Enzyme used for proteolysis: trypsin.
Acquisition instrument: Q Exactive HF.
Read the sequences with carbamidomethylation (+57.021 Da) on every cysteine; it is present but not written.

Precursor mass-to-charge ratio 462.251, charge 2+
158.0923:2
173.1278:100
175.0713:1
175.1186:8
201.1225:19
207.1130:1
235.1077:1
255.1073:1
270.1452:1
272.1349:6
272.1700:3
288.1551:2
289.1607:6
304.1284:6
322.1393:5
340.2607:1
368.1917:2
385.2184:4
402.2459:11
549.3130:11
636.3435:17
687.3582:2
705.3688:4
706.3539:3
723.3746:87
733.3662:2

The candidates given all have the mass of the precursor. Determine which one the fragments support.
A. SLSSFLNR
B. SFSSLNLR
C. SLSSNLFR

A (SLSSFLNR). b and y ions with a match: 8 for A, 4 for B and 6 for C.

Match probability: 0.99
Assignments:
175.12 y1 +R
289.16 y2 +N
402.25 y3 +L
549.31 y4 +F
636.34 y5 +S
723.37 y6 +S
201.12 b2 +SL
288.16 b3 +S
158.09 y1-17
272.13 y2-17
385.22 y3-17
705.37 y6-18
706.35 y6-17
270.15 b3-18
173.13 a2
175.07 internal SS
207.11 internal SF-28
235.11 internal SF
304.13 internal SSF-18
322.14 internal SSF